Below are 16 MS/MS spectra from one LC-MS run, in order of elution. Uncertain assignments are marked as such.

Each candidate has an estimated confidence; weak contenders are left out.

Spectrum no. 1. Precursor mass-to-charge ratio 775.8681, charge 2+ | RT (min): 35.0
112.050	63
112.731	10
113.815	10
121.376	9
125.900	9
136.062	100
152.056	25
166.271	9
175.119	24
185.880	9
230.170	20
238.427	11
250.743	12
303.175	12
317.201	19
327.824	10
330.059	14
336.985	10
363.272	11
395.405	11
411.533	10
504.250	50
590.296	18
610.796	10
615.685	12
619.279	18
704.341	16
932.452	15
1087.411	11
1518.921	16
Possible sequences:
1. [TMT6plex]-SSGENVEN[Deamidated]NSQR - 0.90
Precursor error: +2.9 ppm; Intensity explained: 34%; Bond coverage: 7 of 11; Source protein: E3 ubiquitin-protein ligase RLIM (RLIM, Q9NVW2)
Ion assignments: y1+ (175.119), y2+ (303.175), y4+ (504.250), y5+ (619.279), b1+ (317.201), b4+ (590.296), b5+ (704.341), b7+ (932.452), tag ion (230.170)

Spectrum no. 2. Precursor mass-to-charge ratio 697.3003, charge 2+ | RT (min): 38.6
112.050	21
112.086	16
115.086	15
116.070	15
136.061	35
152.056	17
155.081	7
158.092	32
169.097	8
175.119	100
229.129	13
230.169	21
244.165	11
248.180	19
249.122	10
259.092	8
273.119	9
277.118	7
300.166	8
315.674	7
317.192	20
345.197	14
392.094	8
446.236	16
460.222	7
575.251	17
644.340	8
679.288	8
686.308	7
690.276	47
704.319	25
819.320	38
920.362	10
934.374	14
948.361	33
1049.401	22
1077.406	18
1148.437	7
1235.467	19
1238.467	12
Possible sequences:
1. [TMT6plex]-N[Deamidated]DDDEEEAAR - 0.99
Precursor error: +1.2 ppm; Intensity explained: 68%; Bond coverage: 9 of 9; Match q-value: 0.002; Source protein: Caldesmon (CALD1, Q05682)
Ion assignments: y1+ (175.119), y3+ (317.192), y4+ (446.236), y6+ (704.319), y8+ (934.374), y9+ (1049.401), b1+ (345.197), b2+ (460.222), b3+ (575.251), b4+ (690.276), b5+ (819.320), b6+ (948.361), b7+ (1077.406), b8+ (1148.437), y1-NH3+ (158.092), y2-NH3+ (229.129), y3-NH3+ (300.166), y6-H2O+ (686.308), a6+ (920.362), internal-EE (259.092), Imm-R-NH3 (112.086), tag ion (230.169)

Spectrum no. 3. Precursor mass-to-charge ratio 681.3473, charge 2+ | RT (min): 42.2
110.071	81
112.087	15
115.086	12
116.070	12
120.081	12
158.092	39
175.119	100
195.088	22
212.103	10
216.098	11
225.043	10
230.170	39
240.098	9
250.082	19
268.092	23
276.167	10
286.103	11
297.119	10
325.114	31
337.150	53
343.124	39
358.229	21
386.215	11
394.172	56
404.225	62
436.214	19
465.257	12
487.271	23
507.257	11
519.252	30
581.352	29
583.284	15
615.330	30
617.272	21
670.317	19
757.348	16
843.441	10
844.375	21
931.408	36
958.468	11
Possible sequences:
1. [TMT6plex]-QEQIDN[Deamidated]QTR - 0.99
Precursor error: +1.1 ppm; Intensity explained: 39%; Bond coverage: 7 of 8; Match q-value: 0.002; Source protein: Spectrin alpha chain, non-erythrocytic 1 (SPTAN1, Q13813)
Ion assignments: y1+ (175.119), y2+ (276.167), y3+ (404.225), y4+ (519.252), b1+ (358.229), b2+ (487.271), b3+ (615.330), b5+ (843.441), b6+ (958.468), y1-NH3+ (158.092), y3-H2O+ (386.215), Imm-R-NH3 (112.087), tag ion (230.170)

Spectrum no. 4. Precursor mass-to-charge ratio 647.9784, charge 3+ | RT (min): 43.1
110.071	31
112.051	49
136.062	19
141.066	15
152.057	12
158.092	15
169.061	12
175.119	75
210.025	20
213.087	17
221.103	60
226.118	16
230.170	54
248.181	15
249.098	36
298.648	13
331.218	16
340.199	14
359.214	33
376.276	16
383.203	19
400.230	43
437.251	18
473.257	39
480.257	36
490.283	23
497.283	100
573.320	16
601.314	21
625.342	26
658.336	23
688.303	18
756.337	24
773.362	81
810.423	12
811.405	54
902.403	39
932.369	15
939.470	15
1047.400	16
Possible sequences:
1. [TMT6plex]-ENQGDETQGQ[Deamidated]QPPQR - 0.55
2. [TMT6plex]-ENQGDETQGQQPPQR as its M+1 isotope - 0.20
3. [TMT6plex]-ENQGDETQ[Deamidated]GQQPPQR - 0.10
Source protein: Y-box-binding protein 1 (YBX1, P67809)
Ion assignments, taking the likeliest candidate: y1+ (175.119), y3+ (400.230), y4+ (497.283), y5+ (625.342), y7+ (811.405), y8+ (939.470), b1+ (359.214), b2+ (473.257), b3+ (601.314), b4+ (658.336), b5+ (773.362), b6+ (902.403), y1-NH3+ (158.092), y3-NH3+ (383.203), y4-NH3+ (480.257), b5-NH3+ (756.337), a1+ (331.218), a3+ (573.320), internal-QP (226.118), tag ion (230.170)

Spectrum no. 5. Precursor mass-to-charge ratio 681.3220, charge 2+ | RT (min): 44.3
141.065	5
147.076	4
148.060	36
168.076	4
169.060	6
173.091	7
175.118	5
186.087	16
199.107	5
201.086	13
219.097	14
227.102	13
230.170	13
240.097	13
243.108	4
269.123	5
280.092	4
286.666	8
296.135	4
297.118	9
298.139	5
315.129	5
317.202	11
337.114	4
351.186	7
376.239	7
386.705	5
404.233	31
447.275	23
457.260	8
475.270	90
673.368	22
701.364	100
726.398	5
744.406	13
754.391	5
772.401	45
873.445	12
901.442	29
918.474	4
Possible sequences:
1. [TMT6plex]-SSAPEAEQGGAE - 0.99
Precursor error: -1.1 ppm; Intensity explained: 84%; Bond coverage: 8 of 11; Source protein: Y-box-binding protein 1 (YBX1, P67809)
Ion assignments: y1+ (148.060), y2+ (219.097), b1+ (317.202), b2+ (404.233), b3+ (475.270), b5+ (701.364), b6+ (772.401), b7+ (901.442), y2-H2O+ (201.086), y4-H2O+ (315.129), b3-H2O+ (457.260), b6-H2O+ (754.391), a2+ (376.239), a3+ (447.275), a5+ (673.368), a6+ (744.406), a7+ (873.445), internal-QG (186.087), internal-PE-CO (199.107), internal-PE (227.102), internal-QGG (243.108), internal-APE (298.139), tag ion (230.170)

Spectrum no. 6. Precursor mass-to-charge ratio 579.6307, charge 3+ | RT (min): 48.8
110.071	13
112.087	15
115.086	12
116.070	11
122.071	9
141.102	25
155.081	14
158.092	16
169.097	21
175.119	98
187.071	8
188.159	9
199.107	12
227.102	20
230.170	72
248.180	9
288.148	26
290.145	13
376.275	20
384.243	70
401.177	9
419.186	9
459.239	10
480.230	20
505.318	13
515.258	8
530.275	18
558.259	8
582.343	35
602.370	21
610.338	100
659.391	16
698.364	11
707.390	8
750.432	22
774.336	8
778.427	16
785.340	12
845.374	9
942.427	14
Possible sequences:
1. [TMT6plex]-PGPEPAPATDERDR - 0.98
Precursor error: +0.6 ppm; Intensity explained: 76%; Bond coverage: 7 of 13; Source protein: Plectin (PLEC, Q15149)
Ion assignments: y1+ (175.119), y2+ (290.145), y4++ (288.148), y8++ (480.230), b2+ (384.243), b4+ (610.338), b5+ (707.390), b6+ (778.427), y1-NH3+ (158.092), y4-NH3+ (558.259), y6-NH3+ (774.336), y7-NH3+ (845.374), y8-NH3+ (942.427), a4+ (582.343), a6+ (750.432), internal-PA-CO (141.102), internal-GP (155.081), internal-PA (169.097), internal-PE-CO (199.107), internal-PE (227.102), internal-DER (401.177), Imm-R-NH3 (112.087), tag ion (230.170)

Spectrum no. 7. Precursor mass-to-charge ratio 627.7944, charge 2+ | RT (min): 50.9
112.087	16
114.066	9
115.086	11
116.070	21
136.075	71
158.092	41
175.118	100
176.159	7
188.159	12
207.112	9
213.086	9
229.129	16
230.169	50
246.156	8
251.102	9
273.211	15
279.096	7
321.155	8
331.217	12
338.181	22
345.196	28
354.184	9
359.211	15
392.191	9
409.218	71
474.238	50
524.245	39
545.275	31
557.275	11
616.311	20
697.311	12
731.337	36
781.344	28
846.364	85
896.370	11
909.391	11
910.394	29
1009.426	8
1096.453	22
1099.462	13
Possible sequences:
1. [TMT6plex]-DPDTEEYR as its M+1 isotope - 0.90
Intensity explained: 40%; Bond coverage: 4 of 7; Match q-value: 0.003; Source protein: Nucleoprotein TPR (TPR, P12270)
Ion assignments: y1+ (175.118), y2+ (338.181), y5+ (697.311), y7+ (909.391), b1+ (345.196), b3+ (557.275), y1-NH3+ (158.092), y2-NH3+ (321.155), Imm-R-NH3 (112.087), Imm-Y (136.075), tag ion (230.169), y7+ isotope (910.394)

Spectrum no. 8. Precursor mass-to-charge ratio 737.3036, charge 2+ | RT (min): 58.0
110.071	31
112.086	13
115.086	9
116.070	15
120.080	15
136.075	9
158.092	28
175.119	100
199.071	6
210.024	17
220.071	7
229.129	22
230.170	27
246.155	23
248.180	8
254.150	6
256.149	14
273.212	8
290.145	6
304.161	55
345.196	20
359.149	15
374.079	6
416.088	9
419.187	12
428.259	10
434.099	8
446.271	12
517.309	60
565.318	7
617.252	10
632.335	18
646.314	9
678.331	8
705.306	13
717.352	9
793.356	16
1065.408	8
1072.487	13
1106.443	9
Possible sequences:
1. [TMT6plex]-N[Deamidated]FGEDM[Oxidation]DDER - 0.99
Precursor error: -0.1 ppm; Intensity explained: 48%; Bond coverage: 6 of 9; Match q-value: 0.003
Ion assignments: y1+ (175.119), y2+ (304.161), y3+ (419.187), b1+ (345.196), b4+ (678.331), b5+ (793.356), y1-NH3+ (158.092), y5-CH4SO+ (617.252), y9-CH4SO+ (1065.408), b8-CH4SO+ (1106.443), parent-CH4SO++ (705.306), Imm-R-NH3 (112.086), Imm-F (120.080), tag ion (230.170)

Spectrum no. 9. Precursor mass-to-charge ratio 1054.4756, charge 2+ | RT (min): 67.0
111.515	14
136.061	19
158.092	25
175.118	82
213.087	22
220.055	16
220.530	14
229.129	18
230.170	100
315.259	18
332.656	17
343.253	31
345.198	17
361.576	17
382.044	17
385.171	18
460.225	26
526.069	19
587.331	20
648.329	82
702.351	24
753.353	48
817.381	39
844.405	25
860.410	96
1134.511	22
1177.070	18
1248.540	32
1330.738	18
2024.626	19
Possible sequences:
1. [TMT6plex]-LEDN[Deamidated]DSAASDPDAETTAR - 0.90
Precursor error: -1.2 ppm; Intensity explained: 61%; Bond coverage: 6 of 17; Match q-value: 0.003; Source protein: Centrosomal protein of 41 kDa (CEP41, Q9BYV8)
Ion assignments: y1+ (175.118), y6+ (648.329), y8+ (860.410), b1+ (343.253), b4+ (702.351), b5+ (817.381), b10+ (1248.540), y1-NH3+ (158.092), y2-NH3+ (229.129), a1+ (315.259), internal-DP (213.087), tag ion (230.170)

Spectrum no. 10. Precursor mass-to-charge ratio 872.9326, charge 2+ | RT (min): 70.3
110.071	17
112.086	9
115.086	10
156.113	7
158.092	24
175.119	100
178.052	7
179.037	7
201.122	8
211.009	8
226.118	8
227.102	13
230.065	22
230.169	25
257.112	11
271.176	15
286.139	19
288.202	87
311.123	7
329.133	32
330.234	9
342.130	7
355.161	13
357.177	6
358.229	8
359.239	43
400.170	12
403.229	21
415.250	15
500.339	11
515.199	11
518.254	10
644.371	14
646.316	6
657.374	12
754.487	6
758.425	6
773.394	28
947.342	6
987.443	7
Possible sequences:
1. [TMT6plex]-QGIETPEDQN[Deamidated]DLR - 0.99
Precursor error: +1.6 ppm; Intensity explained: 56%; Bond coverage: 9 of 12; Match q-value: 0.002; Source protein: Splicing factor 1 (SF1, Q15637)
Ion assignments: y1+ (175.119), y2+ (288.202), y3+ (403.229), y4+ (518.254), y5+ (646.316), y8+ (987.443), b1+ (358.229), b2+ (415.250), b4+ (657.374), b5+ (758.425), y1-NH3+ (158.092), y2-NH3+ (271.176), a1+ (330.234), a3+ (500.339), internal-PE (227.102), internal-PED (342.130), Imm-R-NH3 (112.086), tag ion (230.169)

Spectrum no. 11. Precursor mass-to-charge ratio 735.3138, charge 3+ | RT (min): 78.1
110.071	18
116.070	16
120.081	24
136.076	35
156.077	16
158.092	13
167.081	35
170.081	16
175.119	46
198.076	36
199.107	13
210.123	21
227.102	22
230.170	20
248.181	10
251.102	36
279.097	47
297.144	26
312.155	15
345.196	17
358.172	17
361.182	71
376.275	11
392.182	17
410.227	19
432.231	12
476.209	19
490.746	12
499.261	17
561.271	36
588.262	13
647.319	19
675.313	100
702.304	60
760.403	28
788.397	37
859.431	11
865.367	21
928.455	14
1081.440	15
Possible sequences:
1. [TMT6plex]-DSENLASPSEY[Phospho]PEN[Deamidated]GER - 0.75
Ion assignments: y1+ (175.119), y3+ (361.182), y4+ (476.209), y6+ (702.304), b1+ (345.196), b2+ (432.231), b3+ (561.271), b4+ (675.313), b5+ (788.397), b6+ (859.431), y1-NH3+ (158.092), b7-H2O+ (928.455), a4+ (647.319), a5+ (760.403), internal-PE-CO (199.107), internal-PE (227.102), Imm-Y (136.076), tag ion (230.170)

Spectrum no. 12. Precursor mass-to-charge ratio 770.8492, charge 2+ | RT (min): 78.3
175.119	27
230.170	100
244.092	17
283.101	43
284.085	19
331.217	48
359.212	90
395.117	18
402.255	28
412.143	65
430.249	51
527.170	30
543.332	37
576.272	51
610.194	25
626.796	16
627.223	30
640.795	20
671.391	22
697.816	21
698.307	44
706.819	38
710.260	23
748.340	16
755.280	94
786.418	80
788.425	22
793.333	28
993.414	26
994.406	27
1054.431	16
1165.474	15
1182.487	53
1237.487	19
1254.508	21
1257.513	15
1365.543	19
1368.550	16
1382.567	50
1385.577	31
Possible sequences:
1. [TMT6plex]-EALQDVEDENQ, carrying a sodium ion in place of a proton (+21.982 Da) at an undetermined site - 0.90
Source protein: 14-3-3 protein epsilon (YWHAE, P62258)
Ion assignments: y3+ (412.143), y4+ (527.170), y6+ (755.280), y10+ (1182.487), b1+ (359.212), b2+ (430.249), b3+ (543.332), b4+ (671.391), b5+ (786.418), y2-NH3+ (244.092), y3-NH3+ (395.117), a1+ (331.217), a2+ (402.255), tag ion (230.170)

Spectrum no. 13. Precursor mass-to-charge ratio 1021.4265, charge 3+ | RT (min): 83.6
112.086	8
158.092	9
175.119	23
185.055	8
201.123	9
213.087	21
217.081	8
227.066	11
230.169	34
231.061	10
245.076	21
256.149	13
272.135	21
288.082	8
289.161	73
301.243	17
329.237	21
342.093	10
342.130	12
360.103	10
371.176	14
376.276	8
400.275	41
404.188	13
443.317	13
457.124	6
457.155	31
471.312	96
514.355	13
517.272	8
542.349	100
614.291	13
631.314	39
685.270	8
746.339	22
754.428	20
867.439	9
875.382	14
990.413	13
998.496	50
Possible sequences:
1. [TMT6plex]-VAAAPDEDLDGDDEDDAEDEN[Deamidated]NIDNR - 0.98
Precursor error: -0.6 ppm; Intensity explained: 92%; Bond coverage: 14 of 25; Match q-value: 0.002; Source protein: EKC/KEOPS complex subunit GON7 (GON7, Q9BXV9)
Ion assignments: y1+ (175.119), y2+ (289.161), y3+ (404.188), y4+ (517.272), y5+ (631.314), y6+ (746.339), y7+ (875.382), y8+ (990.413), b1+ (329.237), b2+ (400.275), b3+ (471.312), b4+ (542.349), b6+ (754.428), b8+ (998.496), y1-NH3+ (158.092), y2-NH3+ (272.135), y5-NH3+ (614.291), a1+ (301.243), a3+ (443.317), a4+ (514.355), internal-PD (213.087), internal-DE-CO (217.081), internal-DE-H2O (227.066), internal-DD (231.061), internal-DE (245.076), internal-DGD (288.082), internal-DED-H2O (342.093), internal-PDE (342.130), internal-DED (360.103), internal-PDED (457.155), internal-PDEDLD (685.270), Imm-R-NH3 (112.086), tag ion (230.169)

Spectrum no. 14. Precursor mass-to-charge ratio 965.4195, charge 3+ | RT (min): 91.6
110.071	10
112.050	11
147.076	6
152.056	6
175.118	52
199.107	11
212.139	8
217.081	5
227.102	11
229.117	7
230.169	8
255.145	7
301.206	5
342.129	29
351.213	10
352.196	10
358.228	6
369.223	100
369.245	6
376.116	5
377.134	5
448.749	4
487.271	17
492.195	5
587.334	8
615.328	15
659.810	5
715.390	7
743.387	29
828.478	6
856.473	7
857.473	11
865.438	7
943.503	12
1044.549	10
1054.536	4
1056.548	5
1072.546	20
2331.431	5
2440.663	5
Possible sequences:
1. [TMT6plex]-AGEQQLSEPEDMEM[Oxidation]EAGDTDDPPR as its M+2 isotope - 0.60
2. [TMT6plex]-AGEQQLSEPEDM[Oxidation]EMEAGDTDDPPR as its M+2 isotope - 0.25
Source protein: Ubiquitin carboxyl-terminal hydrolase 7 (USP7, Q93009)
Ion assignments, taking the likeliest candidate: y1+ (175.118), y3+ (369.223), b1+ (301.206), b2+ (358.228), b3+ (487.271), b4+ (615.328), b5+ (743.387), b6+ (856.473), b7+ (943.503), b8+ (1072.546), y2-NH3+ (255.145), y3-H2O+ (351.213), y3-NH3+ (352.196), b8-H2O+ (1054.536), a4+ (587.334), a5+ (715.390), a6+ (828.478), a8+ (1044.549), internal-EP-CO (199.107), internal-SE (217.081), internal-EP (227.102), internal-PED (342.129), internal-EDM (376.116), tag ion (230.169), b6+ isotope (857.473)

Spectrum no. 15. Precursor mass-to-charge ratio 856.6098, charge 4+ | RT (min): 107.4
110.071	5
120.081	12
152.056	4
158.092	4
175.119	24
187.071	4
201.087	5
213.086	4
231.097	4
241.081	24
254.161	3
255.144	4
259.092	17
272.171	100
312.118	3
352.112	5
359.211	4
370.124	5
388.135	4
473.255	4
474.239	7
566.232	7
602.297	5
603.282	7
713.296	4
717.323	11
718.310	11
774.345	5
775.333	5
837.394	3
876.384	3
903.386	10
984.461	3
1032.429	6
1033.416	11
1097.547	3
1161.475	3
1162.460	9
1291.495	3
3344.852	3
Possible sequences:
1. [TMT6plex]-ENEN[Deamidated]GEEEEEEAEFGEEDLFHQQGDPR as its M+1 isotope - 0.75
2. [TMT6plex]-EN[Deamidated]ENGEEEEEEAEFGEEDLFHQQGDPR as its M+1 isotope - 0.15
Source protein: Lamin-B2 (LMNB2, Q03252)
Ion assignments, taking the likeliest candidate: y1+ (175.119), y2+ (272.171), y7+ (837.394), y8+ (984.461), y9+ (1097.547), b1+ (359.211), b2+ (473.255), b3+ (602.297), b4+ (717.323), b5+ (774.345), b6+ (903.386), b7+ (1032.429), b8+ (1161.475), y1-NH3+ (158.092), y2-H2O+ (254.161), y2-NH3+ (255.144), internal-GE (187.071), internal-EA (201.087), internal-DP (213.086), internal-EE-CO (231.097), internal-EE-H2O (241.081), internal-EE (259.092), internal-EEE-H2O (370.124), internal-EEE (388.135), Imm-H (110.071), Imm-F (120.081)

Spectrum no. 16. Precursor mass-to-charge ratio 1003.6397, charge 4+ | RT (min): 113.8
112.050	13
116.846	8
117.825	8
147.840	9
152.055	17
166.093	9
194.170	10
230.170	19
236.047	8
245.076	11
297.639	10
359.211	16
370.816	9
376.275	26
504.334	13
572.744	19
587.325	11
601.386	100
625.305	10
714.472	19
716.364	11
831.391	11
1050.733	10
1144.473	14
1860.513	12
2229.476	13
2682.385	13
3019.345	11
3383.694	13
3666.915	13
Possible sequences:
1. [TMT6plex]-EVEEDS[Phospho]EDEEMS[Phospho]EDEEDDS[Phospho]SGEEVVIPQK[TMT6plex] - 0.30
2. [TMT6plex]-EVEEDS[Phospho]EDEEMSEDEEDDS[Phospho]S[Phospho]GEEVVIPQK[TMT6plex] - 0.30
3. [TMT6plex]-EVEEDS[Phospho]EDEEMS[Phospho]EDEEDDSS[Phospho]GEEVVIPQK[TMT6plex] - 0.30
Source protein: Nucleolin (NCL, P19338)
Ion assignments, taking the likeliest candidate: y1+ (376.275), y2+ (504.334), y3+ (601.386), y4+ (714.472), b1+ (359.211), b3+ (587.325), b4+ (716.364), b5+ (831.391), b8-H3PO4+ (1144.473), internal-ED (245.076), tag ion (230.170)

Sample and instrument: The origin of the sample is Homo sapiens. Protein digestion was performed with trypsin. Spectra from Q Exactive.